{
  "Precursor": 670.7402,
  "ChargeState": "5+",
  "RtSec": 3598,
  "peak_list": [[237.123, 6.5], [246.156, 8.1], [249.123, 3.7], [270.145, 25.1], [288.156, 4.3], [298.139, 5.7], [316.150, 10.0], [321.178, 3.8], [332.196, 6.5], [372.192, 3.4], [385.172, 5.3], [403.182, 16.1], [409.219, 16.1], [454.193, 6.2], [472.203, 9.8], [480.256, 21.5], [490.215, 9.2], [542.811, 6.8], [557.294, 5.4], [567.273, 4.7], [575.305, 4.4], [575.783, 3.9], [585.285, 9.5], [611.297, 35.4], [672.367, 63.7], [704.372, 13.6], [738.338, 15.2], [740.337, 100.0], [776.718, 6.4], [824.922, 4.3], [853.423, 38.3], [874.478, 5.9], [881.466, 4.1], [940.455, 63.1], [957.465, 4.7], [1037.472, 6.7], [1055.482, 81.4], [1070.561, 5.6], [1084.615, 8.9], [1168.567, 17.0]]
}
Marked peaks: a2 237.12 | y3 321.18 | y13++ 738.34 | b13++ 824.92 | b14++ 881.47 | y17++ 957.47
Candidate peptides:
* YTLLKEPNWKYPDILDNSSTERIHDSSK (60%)

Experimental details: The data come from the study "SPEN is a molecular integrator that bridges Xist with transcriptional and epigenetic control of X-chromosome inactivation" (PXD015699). Taxon: Mus musculus. Peptides were produced with trypsin as the protease. Mass spectrometer: Q Exactive HF-X. Fragmentation method: HCD.